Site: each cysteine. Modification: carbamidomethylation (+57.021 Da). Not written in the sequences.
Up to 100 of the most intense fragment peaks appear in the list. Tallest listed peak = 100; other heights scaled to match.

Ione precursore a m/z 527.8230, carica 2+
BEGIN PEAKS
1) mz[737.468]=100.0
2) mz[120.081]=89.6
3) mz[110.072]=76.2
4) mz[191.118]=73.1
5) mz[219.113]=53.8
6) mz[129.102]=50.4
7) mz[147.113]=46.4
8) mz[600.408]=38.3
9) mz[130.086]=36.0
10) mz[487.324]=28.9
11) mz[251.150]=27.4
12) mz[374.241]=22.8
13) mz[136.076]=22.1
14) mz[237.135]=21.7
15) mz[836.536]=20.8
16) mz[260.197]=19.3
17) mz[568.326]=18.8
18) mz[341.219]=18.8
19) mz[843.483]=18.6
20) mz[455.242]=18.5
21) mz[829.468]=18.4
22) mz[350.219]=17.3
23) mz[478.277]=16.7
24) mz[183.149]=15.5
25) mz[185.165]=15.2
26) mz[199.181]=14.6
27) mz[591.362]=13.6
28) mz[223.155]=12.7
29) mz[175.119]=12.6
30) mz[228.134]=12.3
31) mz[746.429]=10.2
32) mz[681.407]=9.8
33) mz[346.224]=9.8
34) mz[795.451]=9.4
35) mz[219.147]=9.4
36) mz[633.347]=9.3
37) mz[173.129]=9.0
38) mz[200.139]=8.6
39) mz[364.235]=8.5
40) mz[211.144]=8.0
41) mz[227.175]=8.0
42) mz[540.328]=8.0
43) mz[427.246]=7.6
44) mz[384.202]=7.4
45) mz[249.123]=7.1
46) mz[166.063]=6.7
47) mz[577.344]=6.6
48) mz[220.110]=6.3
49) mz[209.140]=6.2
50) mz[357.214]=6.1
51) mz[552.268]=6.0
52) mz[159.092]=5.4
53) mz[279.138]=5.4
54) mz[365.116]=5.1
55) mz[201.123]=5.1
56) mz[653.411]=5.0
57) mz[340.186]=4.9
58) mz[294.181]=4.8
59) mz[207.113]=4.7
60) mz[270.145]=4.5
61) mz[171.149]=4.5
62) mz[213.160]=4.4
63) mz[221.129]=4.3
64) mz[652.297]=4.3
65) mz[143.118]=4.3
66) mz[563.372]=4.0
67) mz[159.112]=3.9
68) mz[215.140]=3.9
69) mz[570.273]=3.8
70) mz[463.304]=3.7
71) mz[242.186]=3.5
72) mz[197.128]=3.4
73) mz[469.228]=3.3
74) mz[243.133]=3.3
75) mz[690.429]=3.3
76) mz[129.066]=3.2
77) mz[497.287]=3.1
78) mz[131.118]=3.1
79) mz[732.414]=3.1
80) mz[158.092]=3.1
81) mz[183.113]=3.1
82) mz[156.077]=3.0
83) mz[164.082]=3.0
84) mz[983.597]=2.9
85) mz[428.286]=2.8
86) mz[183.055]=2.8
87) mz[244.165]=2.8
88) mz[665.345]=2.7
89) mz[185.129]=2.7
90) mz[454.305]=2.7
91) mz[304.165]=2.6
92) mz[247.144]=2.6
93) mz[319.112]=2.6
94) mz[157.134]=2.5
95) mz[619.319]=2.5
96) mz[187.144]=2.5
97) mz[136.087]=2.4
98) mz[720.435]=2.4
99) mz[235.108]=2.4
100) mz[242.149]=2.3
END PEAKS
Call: AFVHLINLK
Reliability: 99%
Modifications: none
Elemental formula: C51H83N13O11
Mass error: -1.9 ppm
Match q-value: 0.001
Order not shown by the fragments: none
Labelled peaks: imm(H) = 110.072, imm(F) = 120.081, y(1)-H2O = 129.102, y(1)-NH3 = 130.086, y(1) = 147.113, a(2) = 191.118, int LI-CO = 199.181, int IN-CO = 200.139, int VH-CO = 209.140, b(2) = 219.113, int HL-CO = 223.155, int LI = 227.175, int IN = 228.134, int VH = 237.135, y(2)-H2O = 242.186, y(4)^2+ = 244.165, int FV = 247.144, int HL = 251.150, y(2) = 260.197, int LIN = 341.219, int VHL = 350.219, y(3)-NH3 = 357.214, int HLI = 364.235, y(3) = 374.241, int FVH = 384.202, a(4) = 427.246, int LINL = 454.305, b(4) = 455.242, int VHLI = 463.304, int HLIN = 478.277, y(4) = 487.324, int FVHL = 497.287, a(5) = 540.328, b(5) = 568.326, y(5) = 600.408, a(6) = 653.411, b(6) = 681.407, y(6)-NH3 = 720.435, y(6) = 737.468, b(7) = 795.451, y(7) = 836.536, y(8) = 983.597

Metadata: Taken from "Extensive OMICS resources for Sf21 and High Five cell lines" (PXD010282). The study's record names Spodoptera frugiperda and Trichoplusia ni. Experimental condition: strain: Sf21; material: cells; extract: tryptic peptides, high pH reversed-phase prefractionated; method: MaxQuant Andromeda peak list, HCD FTMS. The digest was prepared with trypsin. Peaks come from MaxQuant's processed lists, in which most multiply charged fragments are given as 1+.